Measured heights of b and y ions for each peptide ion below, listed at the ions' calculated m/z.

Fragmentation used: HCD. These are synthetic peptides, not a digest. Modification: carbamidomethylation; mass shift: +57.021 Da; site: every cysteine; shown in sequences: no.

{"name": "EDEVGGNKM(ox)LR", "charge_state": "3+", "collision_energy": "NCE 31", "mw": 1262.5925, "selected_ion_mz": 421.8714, "MZ": [175.119, 245.077, 288.203, 339.192, 367.703, 396.213, 435.238, 445.747, 510.269, 563.333, 567.782, 677.376, 734.398, 791.419], "i": [9, 8, 5, 7, 11, 100, 8, 28, 8, 2, 7, 2, 3, 7], "assignment": ["y1", "b2", "y2", "y5^2", "y6^2", "y7^2", "y3", "y8^2", "y9^2", "y4", "y10^2", "y5", "y6", "y7"]}

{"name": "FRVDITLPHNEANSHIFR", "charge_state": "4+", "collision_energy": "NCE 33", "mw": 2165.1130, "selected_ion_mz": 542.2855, "MZ": [175.119, 259.640, 286.669, 304.177, 316.182, 322.187, 330.185, 366.706, 387.206, 408.867, 422.725, 435.271, 441.218, 478.913, 487.246, 518.272, 532.271, 540.303, 544.268, 550.290, 572.330, 577.957, 597.325, 612.797, 615.652, 631.356, 659.362, 661.323, 697.365, 732.404, 754.386, 773.405, 797.902, 844.442, 845.488, 973.485, 1087.528], "i": [18, 2, 14, 3, 3, 32, 7, 9, 3, 31, 8, 56, 100, 2, 6, 33, 3, 9, 29, 3, 17, 3, 8, 69, 3, 25, 16, 80, 15, 64, 9, 11, 10, 12, 70, 7, 24], "assignment": ["y1", "b4^2", "y4^2", "b2", "b5^2", "y2", "y5^2", "b6^2", "y6^2", "y10^3", "y7^2", "y3", "y11^3", "y12^3", "y8^2", "b4", "b14^3", "b9^2", "y9^2", "y14^3", "y4", "b15^3", "b10^2", "y10^2", "b16^3", "b5", "y5", "y11^2", "b12^2", "b6", "b13^2", "y6", "b14^2", "y7", "b7", "y8", "y9"]}

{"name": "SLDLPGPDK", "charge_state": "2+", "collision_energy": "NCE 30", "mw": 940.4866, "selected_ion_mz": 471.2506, "MZ": [147.113, 201.123, 316.150, 359.193, 416.214, 513.267, 626.351, 741.378], "i": [22, 39, 49, 5, 8, 100, 17, 70], "assignment": ["y1", "b2", "b3", "y3", "y4", "y5", "y6", "y7"]}

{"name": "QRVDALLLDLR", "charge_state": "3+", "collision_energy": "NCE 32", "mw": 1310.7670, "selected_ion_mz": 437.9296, "MZ": [175.119, 250.135, 258.661, 285.167, 285.653, 288.203, 315.203, 342.195, 384.235, 403.230, 455.279, 499.262, 516.314, 570.299, 592.362, 629.398, 683.383, 742.482, 796.468, 813.519, 1024.579], "i": [11, 2, 2, 2, 2, 100, 1, 3, 1, 29, 1, 33, 42, 64, 1, 31, 52, 2, 11, 1, 1], "assignment": ["y1", "b4^2", "y4^2", "b2", "b5^2", "y2", "y5^2", "b6^2", "b3", "y3", "b8^2", "b4", "y4", "b5", "y10^2", "y5", "b6", "y6", "b7", "y7", "b9"]}

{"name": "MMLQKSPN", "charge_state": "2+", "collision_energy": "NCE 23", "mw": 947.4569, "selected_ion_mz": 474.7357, "MZ": [133.061, 230.114, 263.088, 317.146, 343.695, 376.172, 408.709, 409.215, 445.241, 504.231, 573.299, 632.326, 686.383, 719.358, 817.424], "i": [5, 27, 80, 17, 24, 12, 2, 10, 38, 4, 49, 4, 100, 11, 25], "assignment": ["y1", "y2", "b2", "y3", "y6^2", "b3", "b7^2", "y7^2", "y4", "b4", "y5", "b5", "y6", "b6", "y7"]}

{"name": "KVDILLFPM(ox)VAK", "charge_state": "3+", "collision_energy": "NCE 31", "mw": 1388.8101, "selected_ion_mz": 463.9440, "MZ": [147.113, 159.113, 218.150, 228.171, 281.157, 285.186, 317.218, 341.729, 343.198, 354.691, 456.282, 463.789, 464.254, 561.307, 569.366, 682.450, 708.375, 821.459, 829.518, 934.543, 1073.606], "i": [4, 1, 5, 1, 31, 1, 9, 1, 9, 8, 30, 1, 14, 100, 48, 43, 17, 6, 2, 1, 1], "assignment": ["y1", "y3^2", "y2", "b2", "y5^2", "b5^2", "y3", "b6^2", "b3", "y6^2", "b4", "b8^2", "y4", "y5", "b5", "b6", "y6", "y7", "b7", "y8", "b9"]}

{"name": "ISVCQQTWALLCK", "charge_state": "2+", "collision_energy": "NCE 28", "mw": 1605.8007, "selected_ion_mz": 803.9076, "MZ": [147.113, 201.123, 300.192, 307.143, 420.228, 460.222, 533.312, 574.300, 588.281, 604.349, 654.315, 703.850, 716.340, 747.366, 790.428, 817.387, 891.476, 1019.534, 1074.504, 1147.593, 1187.588, 1300.672, 1307.624, 1406.692, 1493.724], "i": [17, 28, 7, 100, 77, 13, 52, 4, 7, 55, 70, 26, 9, 9, 50, 5, 68, 56, 8, 55, 8, 3, 68, 13, 10], "assignment": ["y1", "b2", "b3", "y2", "y3", "b4", "y4", "y9^2", "b5", "y5", "y10^2", "y11^2", "b6", "y12^2", "y6", "b7", "y7", "y8", "b9", "y9", "b10", "b11", "y10", "y11", "y12"]}